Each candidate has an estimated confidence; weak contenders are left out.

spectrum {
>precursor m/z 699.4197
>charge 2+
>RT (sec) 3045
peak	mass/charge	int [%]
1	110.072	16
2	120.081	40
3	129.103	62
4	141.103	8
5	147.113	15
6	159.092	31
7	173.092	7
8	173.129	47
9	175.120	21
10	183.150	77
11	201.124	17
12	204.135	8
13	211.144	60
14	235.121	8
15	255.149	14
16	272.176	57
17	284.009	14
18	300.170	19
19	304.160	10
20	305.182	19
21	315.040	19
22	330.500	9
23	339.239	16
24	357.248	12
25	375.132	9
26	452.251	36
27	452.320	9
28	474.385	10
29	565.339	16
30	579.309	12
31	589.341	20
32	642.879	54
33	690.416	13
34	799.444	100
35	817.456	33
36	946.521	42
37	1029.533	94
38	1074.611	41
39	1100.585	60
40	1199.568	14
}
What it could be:
1. LPIKFPHLFTGK (prob. 99%)
Monoisotopic mass: 1396.8231 Da
Precursor error: +1.3 ppm
Share of listed intensity explained: 56%
Precursor neutral mass: 1396.825 Da
Order not shown by the fragments: P6-H7
Identified fragments: y1 (147.113), y2 (204.135), y3 (305.182), y4 (452.251), y5 (565.339), y7 (799.444), y8 (946.521), y9 (1074.611), y11++ (642.879), b2 (211.144), b4 (452.320), y1-H2O (129.103), b10-NH3++ (589.341), a2 (183.150), parent-H2O++ (690.416), int(PH) (235.121), int(PIK) (339.239), H immonium (110.072), F immonium (120.081)

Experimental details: Source organism: Homo sapiens. Precursors were fragmented using HCD.